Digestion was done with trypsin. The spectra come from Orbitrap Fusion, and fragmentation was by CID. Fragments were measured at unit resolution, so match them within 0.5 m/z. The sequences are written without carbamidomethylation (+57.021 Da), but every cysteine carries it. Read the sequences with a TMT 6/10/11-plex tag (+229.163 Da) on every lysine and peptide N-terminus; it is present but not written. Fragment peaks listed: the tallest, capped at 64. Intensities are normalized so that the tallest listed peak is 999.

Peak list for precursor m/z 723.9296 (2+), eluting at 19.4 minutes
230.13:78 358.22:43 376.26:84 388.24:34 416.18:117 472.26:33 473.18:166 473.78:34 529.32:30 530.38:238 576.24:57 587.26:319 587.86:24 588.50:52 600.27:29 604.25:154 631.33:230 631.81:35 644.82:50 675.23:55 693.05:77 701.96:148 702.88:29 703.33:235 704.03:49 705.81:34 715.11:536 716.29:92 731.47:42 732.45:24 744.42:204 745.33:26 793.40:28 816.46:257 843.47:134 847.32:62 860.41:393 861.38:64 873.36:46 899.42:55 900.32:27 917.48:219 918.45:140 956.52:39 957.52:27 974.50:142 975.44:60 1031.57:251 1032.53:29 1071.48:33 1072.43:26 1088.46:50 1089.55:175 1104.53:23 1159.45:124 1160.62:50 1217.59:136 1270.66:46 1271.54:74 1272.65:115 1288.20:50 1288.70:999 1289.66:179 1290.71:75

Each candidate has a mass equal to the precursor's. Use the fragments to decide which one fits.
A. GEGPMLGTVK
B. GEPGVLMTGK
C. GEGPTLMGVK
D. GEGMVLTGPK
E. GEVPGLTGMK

The peptide is GEGMVLTGPK (D).

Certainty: 99%
Peak annotations: 358.22 y1-H2O, 376.26 y1, 388.24 a2, 416.18 b2, 473.18 b3, 530.38 y3, 576.24 a4, 587.26 b4-NH3, 604.25 b4, 631.33 y4, 703.33 b5, 715.11 p-H2O^2, 744.42 y5, 745.33 y5 M+1, 816.46 b6, 843.47 y6, 899.42 b7-H2O, 900.32 b7-H2O M+1, 917.48 b7, 918.45 b7 M+1, 974.50 y7 or b8, 1031.57 y8, 1032.53 y8 M+1, 1071.48 b9, 1072.43 b9 M+1